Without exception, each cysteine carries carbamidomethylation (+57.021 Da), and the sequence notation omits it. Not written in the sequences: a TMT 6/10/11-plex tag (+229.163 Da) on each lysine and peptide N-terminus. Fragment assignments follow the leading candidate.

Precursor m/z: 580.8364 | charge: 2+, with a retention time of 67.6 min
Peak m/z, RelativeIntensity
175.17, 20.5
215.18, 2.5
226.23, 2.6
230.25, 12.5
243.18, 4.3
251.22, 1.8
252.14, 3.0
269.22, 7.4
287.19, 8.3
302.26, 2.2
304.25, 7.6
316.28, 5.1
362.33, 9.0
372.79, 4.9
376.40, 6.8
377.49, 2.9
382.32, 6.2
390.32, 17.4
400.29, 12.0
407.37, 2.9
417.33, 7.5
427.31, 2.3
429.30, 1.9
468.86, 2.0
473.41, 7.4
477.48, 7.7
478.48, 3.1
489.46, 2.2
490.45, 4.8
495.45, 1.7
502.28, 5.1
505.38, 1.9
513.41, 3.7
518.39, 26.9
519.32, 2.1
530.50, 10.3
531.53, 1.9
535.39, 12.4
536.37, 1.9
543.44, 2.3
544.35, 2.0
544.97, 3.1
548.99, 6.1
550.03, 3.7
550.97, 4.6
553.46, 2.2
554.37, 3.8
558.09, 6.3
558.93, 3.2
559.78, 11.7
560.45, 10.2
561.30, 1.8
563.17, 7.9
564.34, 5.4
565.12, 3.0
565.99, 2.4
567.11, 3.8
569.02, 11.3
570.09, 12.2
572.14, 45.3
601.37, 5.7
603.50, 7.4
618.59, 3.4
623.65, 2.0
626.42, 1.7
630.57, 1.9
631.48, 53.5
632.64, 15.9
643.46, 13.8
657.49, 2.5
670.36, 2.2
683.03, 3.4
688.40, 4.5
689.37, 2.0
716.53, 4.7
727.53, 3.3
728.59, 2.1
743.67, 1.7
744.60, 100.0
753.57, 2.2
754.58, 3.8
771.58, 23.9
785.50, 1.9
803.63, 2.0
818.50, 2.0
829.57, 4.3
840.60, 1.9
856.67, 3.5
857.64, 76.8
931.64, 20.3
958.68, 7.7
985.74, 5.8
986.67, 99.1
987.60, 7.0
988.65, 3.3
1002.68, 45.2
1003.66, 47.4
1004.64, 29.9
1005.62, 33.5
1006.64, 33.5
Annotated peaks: 175.17 y1 +R, 304.25 y2 +E, 417.33 y3 +L, 530.50 y4 +L, 643.46 y5 +L, 771.58 y6 +Q, 390.32 b1 +C, 518.39 b2 +Q, 631.48 b3 +L, 744.60 b4 +L, 857.64 b5 +L, 986.67 b6 +E, 287.19 y2-NH3, 400.29 y3-NH3, 513.41 y4-NH3, 753.57 y6-H2O, 754.58 y6-NH3, 727.53 b4-NH3, 362.33 a1, 490.45 a2, 603.50 a3, 716.53 a4, 958.68 a6, 572.14 parent-H2O++, 519.32 b2 13C, 531.53 y4 13C, 632.64 b3 13C, 987.60 b6 13C
Proposed peptide: CQLLLER, secure, 99%
Modified residues: only the fixed ones; Calculated monoisotopic mass: 1159.6586 Da; Mass error: -0.3 ppm; Explained intensity: 55%; Backbone bonds with an ion: 6 of 6; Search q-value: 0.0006; Protein match: Exportin-7 (XPO7, Q9UIA9); Species: Homo sapiens; Measured neutral mass: 1159.658 Da; Stretches of unproven order: none

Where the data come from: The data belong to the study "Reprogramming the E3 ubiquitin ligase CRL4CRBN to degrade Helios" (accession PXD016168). Sample from Homo sapiens. Recorded for this sample: run type: fraction series; strain: Jurkat; material: cells; health: T-cell acute lymphoblastic leukemia cell line; time: 4 hours; tmt channels: vehicle (DMSO) x3, ALV1 1 µM, ALV2 1 µM; fraction: 13. Proteolysis was carried out with trypsin. Spectra were recorded on Orbitrap Fusion Lumos using CID fragmentation. Fragment m/z values are accurate only to about 0.5.